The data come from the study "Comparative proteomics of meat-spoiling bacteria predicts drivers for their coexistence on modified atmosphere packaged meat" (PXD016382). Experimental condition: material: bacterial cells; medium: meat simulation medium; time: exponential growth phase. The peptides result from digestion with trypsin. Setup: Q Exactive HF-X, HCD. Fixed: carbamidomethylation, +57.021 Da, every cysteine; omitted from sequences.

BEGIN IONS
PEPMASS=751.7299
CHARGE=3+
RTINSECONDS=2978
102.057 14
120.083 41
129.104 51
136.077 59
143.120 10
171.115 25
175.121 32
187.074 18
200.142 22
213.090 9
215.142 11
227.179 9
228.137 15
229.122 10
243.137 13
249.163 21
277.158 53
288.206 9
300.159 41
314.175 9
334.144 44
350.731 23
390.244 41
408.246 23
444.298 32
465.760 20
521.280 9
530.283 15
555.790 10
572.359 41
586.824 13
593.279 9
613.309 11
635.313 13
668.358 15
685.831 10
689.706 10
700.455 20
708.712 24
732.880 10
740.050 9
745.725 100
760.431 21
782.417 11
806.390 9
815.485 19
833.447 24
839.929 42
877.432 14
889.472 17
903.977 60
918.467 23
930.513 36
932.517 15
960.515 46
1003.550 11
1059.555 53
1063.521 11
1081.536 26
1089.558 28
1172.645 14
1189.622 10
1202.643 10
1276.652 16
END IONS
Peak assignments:
ion	m/z
a1	102.057
imm F	120.083
imm Y	136.077
y1	175.121
b2	187.074
int(IE-CO)	215.142
int(VE)	229.122
int(IE)	243.137
int(YI-CO)	249.163
int(YI)	277.158
y2	288.206
b3	334.144
y6²⁺	350.731
y7²⁺	408.246
y4	444.298
y8²⁺	465.760
y9-H2O²⁺	521.280
y9²⁺	530.283
y5	572.359
y10²⁺	586.824
y11²⁺	668.358
y17³⁺	689.706
y6	700.455
y18³⁺	708.712
y12²⁺	732.880
p-H2O³⁺	745.725
y13²⁺	782.417
y7	815.485
y14²⁺	839.929
y15²⁺	903.977
b8	918.467
y8	930.513
y16²⁺	960.515
y9	1059.555
b9-H2O	1063.521
b9	1081.536
y10	1172.645
Rank 1: EGFIKDVEYIEDDKQGVIR
Certainty: almost certain, 99%
Other contenders: none
Precursor mass error: +15.7 ppm | Intensity explained: 69% | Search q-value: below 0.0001 | From protein: Small ribosomal subunit protein uS8 (rpsH, A0A2R7ZUB7) | Protein positions: 43-61 | Organism: Carnobacterium divergens | Order not shown by the fragments: G16-V17